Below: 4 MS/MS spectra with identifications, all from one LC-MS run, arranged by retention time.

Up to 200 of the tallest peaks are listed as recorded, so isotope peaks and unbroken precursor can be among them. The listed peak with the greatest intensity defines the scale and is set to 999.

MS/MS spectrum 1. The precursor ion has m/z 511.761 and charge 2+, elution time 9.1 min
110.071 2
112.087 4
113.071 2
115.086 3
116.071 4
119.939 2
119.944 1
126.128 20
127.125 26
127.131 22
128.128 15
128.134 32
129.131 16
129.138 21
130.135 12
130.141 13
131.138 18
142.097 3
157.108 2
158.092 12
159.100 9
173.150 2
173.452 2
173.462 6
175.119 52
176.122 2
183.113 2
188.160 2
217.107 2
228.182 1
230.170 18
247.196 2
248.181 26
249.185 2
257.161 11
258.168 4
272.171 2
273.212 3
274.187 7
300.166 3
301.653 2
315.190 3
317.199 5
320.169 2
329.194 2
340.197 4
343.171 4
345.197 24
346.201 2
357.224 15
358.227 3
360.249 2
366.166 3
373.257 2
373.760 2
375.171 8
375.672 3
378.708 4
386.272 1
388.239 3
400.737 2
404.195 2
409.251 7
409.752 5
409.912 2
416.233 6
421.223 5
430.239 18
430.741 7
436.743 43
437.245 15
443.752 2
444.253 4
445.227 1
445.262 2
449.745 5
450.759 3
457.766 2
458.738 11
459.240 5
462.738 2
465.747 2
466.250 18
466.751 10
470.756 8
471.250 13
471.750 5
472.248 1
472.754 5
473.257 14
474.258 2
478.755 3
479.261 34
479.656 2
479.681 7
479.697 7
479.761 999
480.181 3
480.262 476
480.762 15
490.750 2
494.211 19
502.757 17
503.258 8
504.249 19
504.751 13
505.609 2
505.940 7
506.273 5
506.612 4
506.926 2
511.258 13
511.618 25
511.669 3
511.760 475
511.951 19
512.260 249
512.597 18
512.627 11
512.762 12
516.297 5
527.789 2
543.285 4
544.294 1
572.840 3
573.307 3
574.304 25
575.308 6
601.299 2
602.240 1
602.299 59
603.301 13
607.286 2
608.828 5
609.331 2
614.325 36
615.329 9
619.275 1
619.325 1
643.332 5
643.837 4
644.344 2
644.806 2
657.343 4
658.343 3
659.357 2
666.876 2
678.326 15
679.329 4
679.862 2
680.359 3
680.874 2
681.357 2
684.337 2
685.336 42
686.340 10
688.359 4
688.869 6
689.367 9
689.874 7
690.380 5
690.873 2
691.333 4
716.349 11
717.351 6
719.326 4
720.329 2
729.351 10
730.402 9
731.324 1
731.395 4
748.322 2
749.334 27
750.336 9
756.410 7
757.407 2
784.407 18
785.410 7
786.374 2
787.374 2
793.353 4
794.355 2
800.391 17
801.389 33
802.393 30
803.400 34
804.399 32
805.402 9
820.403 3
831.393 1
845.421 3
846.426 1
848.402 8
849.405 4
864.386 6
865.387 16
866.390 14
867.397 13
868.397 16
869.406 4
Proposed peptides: {"(+229.16)-DAGEM(+15.99)VR": "90%"}
PTMs: a TMT 6/10/11-plex tag on the N-terminus and oxidation on M5; Theoretical neutral mass: 1021.5065 Da; Bonds covered: 6 of 6; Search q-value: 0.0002
Annotated peaks:
m/z 112.087: imm(R-NH3)
m/z 126.128: reporter
m/z 127.125: reporter
m/z 127.131: reporter
m/z 128.128: reporter
m/z 128.134: reporter
m/z 129.131: reporter
m/z 129.138: reporter
m/z 130.135: reporter
m/z 130.141: reporter
m/z 131.138: reporter
m/z 157.108: y1-H2O
m/z 158.092: y1-NH3
m/z 175.119: y1
m/z 176.122: y1 isotope
m/z 230.170: tag ion
m/z 257.161: y2-NH3
m/z 274.187: y2
m/z 317.199: a1
m/z 345.197: b1
m/z 346.201: b1 isotope
m/z 357.224: y3-CH4SO
m/z 358.227: y3-CH4SO isotope
m/z 388.239: a2
m/z 404.195: y3-NH3
m/z 416.233: b2
m/z 421.223: y3
m/z 445.262: a3
m/z 473.257: b3
m/z 474.258: b3 isotope
m/z 479.761: precursor-CH4SO 2+
m/z 480.262: precursor-CH4SO 2+ isotope
m/z 480.762: precursor-CH4SO 2+ 2nd isotope
m/z 502.757: precursor-H2O 2+
m/z 503.258: precursor-H2O 2+ isotope
m/z 511.760: precursor 2+
m/z 512.260: precursor 2+ isotope
m/z 512.762: precursor 2+ 2nd isotope
m/z 543.285: y5-CH4SO
m/z 544.294: y5-CH4SO isotope
m/z 574.304: a4
m/z 575.308: a4 isotope
m/z 602.299: b4
m/z 603.301: b4 isotope
m/z 607.286: y5
m/z 614.325: y6-CH4SO
m/z 615.329: y6-CH4SO isotope
m/z 678.326: y6
m/z 679.329: y6 isotope
m/z 685.336: b5-CH4SO
m/z 686.340: b5-CH4SO isotope
m/z 731.324: b5-H2O
m/z 749.334: b5
m/z 750.336: b5 isotope
m/z 784.407: b6-CH4SO
m/z 785.410: b6-CH4SO isotope
m/z 820.403: a6
m/z 848.402: b6
m/z 849.405: b6 isotope

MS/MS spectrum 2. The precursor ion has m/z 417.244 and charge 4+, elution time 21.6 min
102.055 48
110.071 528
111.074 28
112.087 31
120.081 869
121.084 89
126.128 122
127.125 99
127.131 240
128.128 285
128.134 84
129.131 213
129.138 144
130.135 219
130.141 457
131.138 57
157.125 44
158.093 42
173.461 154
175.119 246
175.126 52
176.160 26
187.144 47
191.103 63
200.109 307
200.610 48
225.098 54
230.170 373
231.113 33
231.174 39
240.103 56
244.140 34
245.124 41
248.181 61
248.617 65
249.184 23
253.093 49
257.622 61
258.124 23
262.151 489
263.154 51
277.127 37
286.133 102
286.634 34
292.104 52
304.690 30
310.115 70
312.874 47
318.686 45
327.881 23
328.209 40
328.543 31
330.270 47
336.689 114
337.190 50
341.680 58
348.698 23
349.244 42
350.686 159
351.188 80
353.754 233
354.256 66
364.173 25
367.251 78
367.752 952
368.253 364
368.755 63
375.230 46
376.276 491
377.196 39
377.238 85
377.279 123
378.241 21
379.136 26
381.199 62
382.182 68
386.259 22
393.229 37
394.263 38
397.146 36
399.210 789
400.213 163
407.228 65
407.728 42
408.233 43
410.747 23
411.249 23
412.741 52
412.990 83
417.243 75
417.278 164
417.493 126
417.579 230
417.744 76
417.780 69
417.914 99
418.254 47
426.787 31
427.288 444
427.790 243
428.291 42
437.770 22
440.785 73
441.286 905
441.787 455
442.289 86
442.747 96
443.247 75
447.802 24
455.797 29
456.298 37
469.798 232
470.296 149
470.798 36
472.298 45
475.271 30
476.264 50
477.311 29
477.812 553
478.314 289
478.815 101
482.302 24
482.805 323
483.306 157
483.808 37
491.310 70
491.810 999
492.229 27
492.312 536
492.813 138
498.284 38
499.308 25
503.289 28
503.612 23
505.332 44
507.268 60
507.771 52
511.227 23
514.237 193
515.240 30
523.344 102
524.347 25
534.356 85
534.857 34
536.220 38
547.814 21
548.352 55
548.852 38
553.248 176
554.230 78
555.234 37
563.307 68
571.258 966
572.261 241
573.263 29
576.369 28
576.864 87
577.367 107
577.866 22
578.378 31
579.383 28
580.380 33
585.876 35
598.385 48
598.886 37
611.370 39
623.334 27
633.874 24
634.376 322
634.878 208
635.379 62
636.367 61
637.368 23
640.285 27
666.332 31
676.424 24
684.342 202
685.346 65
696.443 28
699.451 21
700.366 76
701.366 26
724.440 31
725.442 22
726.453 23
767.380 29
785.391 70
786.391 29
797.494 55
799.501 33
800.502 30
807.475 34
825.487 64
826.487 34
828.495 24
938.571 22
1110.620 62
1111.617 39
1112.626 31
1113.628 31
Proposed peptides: {"(+229.16)-FK(+229.16)FTIGDHSR": "99%"}
PTMs: a TMT 6/10/11-plex tag on the N-terminus and a TMT 6/10/11-plex tag on K2; Theoretical neutral mass: 1664.9404 Da; Bonds covered: 9 of 9; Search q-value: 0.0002; Species: Homo sapiens
Annotated peaks:
m/z 110.071: imm(H)
m/z 111.074: imm(H) isotope
m/z 112.087: imm(R-NH3)
m/z 120.081: imm(F)
m/z 121.084: imm(F) isotope
m/z 126.128: reporter
m/z 127.125: reporter
m/z 127.131: reporter
m/z 128.128: reporter
m/z 128.134: reporter
m/z 129.131: reporter
m/z 129.138: reporter
m/z 130.135: reporter
m/z 130.141: reporter
m/z 131.138: reporter
m/z 158.093: y1-NH3
m/z 175.119: y1
m/z 191.103: y3-H2O 2+
m/z 200.109: y3 2+
m/z 200.610: y3 2+ isotope
m/z 225.098: int. HS
m/z 230.170: tag ion
m/z 231.174: tag ion isotope
m/z 244.140: y2-H2O
m/z 245.124: y2-NH3
m/z 248.617: y4-H2O 2+
m/z 253.093: int. DH
m/z 257.622: y4 2+
m/z 258.124: y4 2+ isotope
m/z 262.151: y2
m/z 263.154: y2 isotope
m/z 277.127: y5-H2O 2+
m/z 286.133: y5 2+
m/z 286.634: y5 2+ isotope
m/z 310.115: int. GDH
m/z 349.244: a1
m/z 367.752: b2 2+
m/z 368.253: b2 2+ isotope
m/z 368.755: b2 2+ 2nd isotope
m/z 377.238: b1
m/z 378.241: b1 isotope
m/z 381.199: y3-H2O
m/z 382.182: y3-NH3
m/z 397.146: int. GDHS
m/z 399.210: y3
m/z 400.213: y3 isotope
m/z 412.741: precursor-H2O 4+
m/z 412.990: precursor-NH3 4+
m/z 417.243: precursor 4+
m/z 417.493: precursor 4+ isotope
m/z 417.744: precursor 4+ 2nd isotope
m/z 441.286: b3 2+
m/z 441.787: b3 2+ isotope
m/z 442.289: b3 2+ 2nd isotope
m/z 482.805: b4-H2O 2+
m/z 483.306: b4-H2O 2+ isotope
m/z 483.808: b4-H2O 2+ 2nd isotope
m/z 491.810: b4 2+
m/z 492.312: b4 2+ isotope
m/z 492.813: b4 2+ 2nd isotope
m/z 505.332: int. K(+229.16)F
m/z 514.237: y4
m/z 515.240: y4 isotope
m/z 548.352: b5 2+
m/z 548.852: b5 2+ isotope
m/z 553.248: y5-H2O
m/z 554.230: y5-NH3
m/z 555.234: y5-NH3 isotope
m/z 571.258: y5
m/z 572.261: y5 isotope
m/z 573.263: y5 2nd isotope
m/z 576.864: b6 2+
m/z 577.367: b6 2+ isotope
m/z 577.866: b6 2+ 2nd isotope
m/z 634.376: b7 2+
m/z 634.878: b7 2+ isotope
m/z 635.379: b7 2+ 2nd isotope
m/z 666.332: y6-H2O
m/z 684.342: y6
m/z 685.346: y6 isotope
m/z 767.380: y7-H2O
m/z 785.391: y7
m/z 786.391: y7 isotope

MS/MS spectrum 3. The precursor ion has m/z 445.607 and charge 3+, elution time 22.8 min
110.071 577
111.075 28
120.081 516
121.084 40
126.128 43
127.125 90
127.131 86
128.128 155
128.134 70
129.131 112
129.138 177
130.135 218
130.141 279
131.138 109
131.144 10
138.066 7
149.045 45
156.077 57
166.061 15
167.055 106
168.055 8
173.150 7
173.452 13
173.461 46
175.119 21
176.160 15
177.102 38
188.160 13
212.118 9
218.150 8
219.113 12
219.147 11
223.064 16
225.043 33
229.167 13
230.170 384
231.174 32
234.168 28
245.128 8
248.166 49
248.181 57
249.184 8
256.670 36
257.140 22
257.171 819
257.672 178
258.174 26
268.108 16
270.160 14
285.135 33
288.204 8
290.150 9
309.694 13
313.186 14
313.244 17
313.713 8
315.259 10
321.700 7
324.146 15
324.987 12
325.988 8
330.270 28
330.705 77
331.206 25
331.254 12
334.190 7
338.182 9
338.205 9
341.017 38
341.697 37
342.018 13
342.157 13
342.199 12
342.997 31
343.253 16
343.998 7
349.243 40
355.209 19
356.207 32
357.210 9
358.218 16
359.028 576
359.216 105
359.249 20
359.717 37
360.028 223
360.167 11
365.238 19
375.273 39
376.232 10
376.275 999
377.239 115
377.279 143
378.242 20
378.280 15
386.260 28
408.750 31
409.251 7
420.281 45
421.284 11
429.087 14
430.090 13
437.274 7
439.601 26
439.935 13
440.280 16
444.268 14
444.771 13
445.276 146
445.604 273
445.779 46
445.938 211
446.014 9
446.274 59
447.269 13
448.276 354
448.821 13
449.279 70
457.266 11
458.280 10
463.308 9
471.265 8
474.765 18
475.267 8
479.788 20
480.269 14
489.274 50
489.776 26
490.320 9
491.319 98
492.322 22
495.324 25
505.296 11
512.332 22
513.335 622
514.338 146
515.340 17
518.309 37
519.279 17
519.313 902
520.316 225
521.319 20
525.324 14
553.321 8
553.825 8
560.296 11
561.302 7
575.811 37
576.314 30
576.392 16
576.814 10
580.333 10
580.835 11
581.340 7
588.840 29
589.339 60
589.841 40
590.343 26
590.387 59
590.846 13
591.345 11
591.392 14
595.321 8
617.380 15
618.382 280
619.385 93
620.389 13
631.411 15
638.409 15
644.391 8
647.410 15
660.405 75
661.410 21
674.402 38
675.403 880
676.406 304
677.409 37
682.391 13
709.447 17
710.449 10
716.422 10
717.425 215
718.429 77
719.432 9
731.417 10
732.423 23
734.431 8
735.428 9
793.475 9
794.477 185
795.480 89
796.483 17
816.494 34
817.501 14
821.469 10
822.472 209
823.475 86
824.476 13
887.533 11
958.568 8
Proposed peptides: {"(+229.16)-FAAVGFHK(+229.16)": "99%"}
PTMs: a TMT 6/10/11-plex tag on the N-terminus and a TMT 6/10/11-plex tag on K8; Theoretical neutral mass: 1333.7912 Da; Bonds covered: 7 of 7; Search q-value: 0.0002; Species: Homo sapiens
Annotated peaks:
m/z 110.071: imm(H)
m/z 111.075: imm(H) isotope
m/z 120.081: imm(F)
m/z 121.084: imm(F) isotope
m/z 126.128: reporter
m/z 127.125: reporter
m/z 127.131: reporter
m/z 128.128: reporter
m/z 128.134: reporter
m/z 129.131: reporter
m/z 129.138: reporter
m/z 130.135: reporter
m/z 130.141: reporter
m/z 131.138: reporter
m/z 131.144: reporter
m/z 230.170: tag ion
m/z 231.174: tag ion isotope
m/z 257.140: int. FH-CO
m/z 257.171: y2 2+
m/z 257.672: y2 2+ isotope
m/z 258.174: y2 2+ 2nd isotope
m/z 285.135: int. FH
m/z 330.705: y3 2+
m/z 331.206: y3 2+ isotope
m/z 342.157: int. GFH
m/z 349.243: a1
m/z 359.216: y4 2+
m/z 359.249: y1-NH3
m/z 359.717: y4 2+ isotope
m/z 376.275: y1
m/z 377.239: b1
m/z 377.279: y1 isotope
m/z 378.242: b1 isotope
m/z 378.280: y1 2nd isotope
m/z 408.750: y5 2+
m/z 409.251: y5 2+ isotope
m/z 420.281: a2
m/z 421.284: a2 isotope
m/z 439.601: precursor-H2O 3+
m/z 439.935: precursor-H2O 3+ isotope
m/z 445.604: precursor 3+
m/z 445.938: precursor 3+ isotope
m/z 446.274: precursor 3+ 2nd isotope
m/z 448.276: b2
m/z 449.279: b2 isotope
m/z 471.265: b7-H2O 2+
m/z 479.788: y7 2+
m/z 480.269: b7 2+
m/z 491.319: a3
m/z 492.322: a3 isotope
m/z 495.324: y2-H2O
m/z 513.335: y2
m/z 514.338: y2 isotope
m/z 515.340: y2 2nd isotope
m/z 519.313: b3
m/z 520.316: b3 isotope
m/z 521.319: b3 2nd isotope
m/z 590.387: a4
m/z 591.392: a4 isotope
m/z 618.382: b4
m/z 619.385: b4 isotope
m/z 620.389: b4 2nd isotope
m/z 647.410: a5
m/z 660.405: y3
m/z 661.410: y3 isotope
m/z 675.403: b5
m/z 676.406: b5 isotope
m/z 677.409: b5 2nd isotope
m/z 717.425: y4
m/z 718.429: y4 isotope
m/z 719.432: y4 2nd isotope
m/z 794.477: a6
m/z 795.480: a6 isotope
m/z 796.483: a6 2nd isotope
m/z 816.494: y5
m/z 817.501: y5 isotope
m/z 822.472: b6
m/z 823.475: b6 isotope
m/z 824.476: b6 2nd isotope
m/z 887.533: y6
m/z 958.568: y7

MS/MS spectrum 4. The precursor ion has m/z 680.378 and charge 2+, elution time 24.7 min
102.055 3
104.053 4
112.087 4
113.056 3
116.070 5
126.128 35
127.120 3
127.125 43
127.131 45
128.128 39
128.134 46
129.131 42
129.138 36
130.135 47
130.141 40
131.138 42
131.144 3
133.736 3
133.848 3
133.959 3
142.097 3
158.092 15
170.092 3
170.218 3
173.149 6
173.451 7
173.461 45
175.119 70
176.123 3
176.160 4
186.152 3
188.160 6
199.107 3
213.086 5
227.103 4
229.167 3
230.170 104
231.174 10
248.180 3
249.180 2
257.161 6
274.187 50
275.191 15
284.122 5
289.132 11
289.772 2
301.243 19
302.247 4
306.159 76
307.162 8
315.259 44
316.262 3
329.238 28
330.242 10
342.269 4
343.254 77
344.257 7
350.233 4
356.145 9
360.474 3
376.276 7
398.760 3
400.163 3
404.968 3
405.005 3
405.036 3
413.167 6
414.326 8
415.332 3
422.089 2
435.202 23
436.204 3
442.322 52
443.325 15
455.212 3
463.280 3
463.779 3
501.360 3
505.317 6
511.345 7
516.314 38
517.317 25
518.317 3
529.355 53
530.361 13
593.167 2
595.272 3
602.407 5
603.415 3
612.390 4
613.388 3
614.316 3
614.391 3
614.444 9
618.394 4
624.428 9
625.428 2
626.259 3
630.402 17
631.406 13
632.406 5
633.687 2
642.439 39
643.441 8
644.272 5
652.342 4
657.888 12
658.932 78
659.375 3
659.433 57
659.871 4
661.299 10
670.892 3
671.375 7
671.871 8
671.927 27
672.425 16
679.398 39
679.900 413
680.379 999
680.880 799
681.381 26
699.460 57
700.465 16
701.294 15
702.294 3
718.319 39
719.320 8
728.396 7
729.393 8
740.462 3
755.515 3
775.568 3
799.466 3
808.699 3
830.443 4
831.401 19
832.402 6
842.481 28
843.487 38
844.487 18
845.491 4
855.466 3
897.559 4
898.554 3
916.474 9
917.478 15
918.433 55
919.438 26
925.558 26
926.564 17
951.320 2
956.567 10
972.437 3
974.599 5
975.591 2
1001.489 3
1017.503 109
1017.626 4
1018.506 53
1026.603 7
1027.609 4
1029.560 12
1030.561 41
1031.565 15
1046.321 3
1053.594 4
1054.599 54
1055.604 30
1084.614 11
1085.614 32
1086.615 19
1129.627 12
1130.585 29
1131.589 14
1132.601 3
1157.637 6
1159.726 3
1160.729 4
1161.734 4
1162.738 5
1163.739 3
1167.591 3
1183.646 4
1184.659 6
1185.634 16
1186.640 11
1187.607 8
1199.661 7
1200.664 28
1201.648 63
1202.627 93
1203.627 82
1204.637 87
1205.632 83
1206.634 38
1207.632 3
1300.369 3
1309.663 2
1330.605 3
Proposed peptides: {"(+229.16)-IVSIGPEEMR": "99%"}
PTMs: a TMT 6/10/11-plex tag on the N-terminus; Theoretical neutral mass: 1358.7431 Da; Bonds covered: 8 of 9; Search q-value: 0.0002; Species: Homo sapiens
Annotated peaks:
m/z 102.055: imm(E)
m/z 104.053: imm(M)
m/z 112.087: imm(R-NH3)
m/z 126.128: reporter
m/z 127.120: reporter
m/z 127.125: reporter
m/z 127.131: reporter
m/z 128.128: reporter
m/z 128.134: reporter
m/z 129.131: reporter
m/z 129.138: reporter
m/z 130.135: reporter
m/z 130.141: reporter
m/z 131.138: reporter
m/z 131.144: reporter
m/z 158.092: y1-NH3
m/z 175.119: y1
m/z 176.123: y1 isotope
m/z 199.107: int. PE-CO
m/z 227.103: int. PE
m/z 230.170: tag ion
m/z 231.174: tag ion isotope
m/z 284.122: int. GPE
m/z 289.132: y2-NH3
m/z 306.159: y2
m/z 307.162: y2 isotope
m/z 315.259: a1
m/z 316.262: a1 isotope
m/z 343.254: b1
m/z 344.257: b1 isotope
m/z 356.145: int. PEE
m/z 413.167: int. GPEE
m/z 414.326: a2
m/z 415.332: a2 isotope
m/z 435.202: y3
m/z 436.204: y3 isotope
m/z 442.322: b2
m/z 443.325: b2 isotope
m/z 501.360: a3
m/z 511.345: b3-H2O
m/z 529.355: b3
m/z 530.361: b3 isotope
m/z 614.444: a4
m/z 624.428: b4-H2O
m/z 625.428: b4-H2O isotope
m/z 642.439: b4
m/z 643.441: b4 isotope
m/z 644.272: y5-NH3
m/z 661.299: y5
m/z 671.375: precursor-H2O 2+
m/z 671.871: precursor-NH3 2+
m/z 680.379: precursor 2+
m/z 680.880: precursor 2+ isotope
m/z 681.381: precursor 2+ 2nd isotope
m/z 699.460: b5
m/z 700.465: b5 isotope
m/z 701.294: y6-NH3
m/z 702.294: y6-NH3 isotope
m/z 718.319: y6
m/z 719.320: y6 isotope
m/z 831.401: y7
m/z 832.402: y7 isotope
m/z 897.559: a7
m/z 918.433: y8
m/z 919.438: y8 isotope
m/z 925.558: b7
m/z 926.564: b7 isotope
m/z 1017.503: y9
m/z 1018.506: y9 isotope
m/z 1026.603: a8
m/z 1027.609: a8 isotope
m/z 1054.599: b8
m/z 1055.604: b8 isotope
m/z 1157.637: a9
m/z 1185.634: b9
m/z 1186.640: b9 isotope

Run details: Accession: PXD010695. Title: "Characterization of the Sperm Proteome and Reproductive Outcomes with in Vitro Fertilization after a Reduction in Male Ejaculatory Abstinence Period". Origin (species): Homo sapiens. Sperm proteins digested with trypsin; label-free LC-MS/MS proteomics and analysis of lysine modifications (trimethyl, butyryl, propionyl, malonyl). Sample details: material: sperm from semen; clinical group: normal. The proteins had been digested by trypsin. Fragmentation by HCD; spectra measured on Orbitrap Fusion.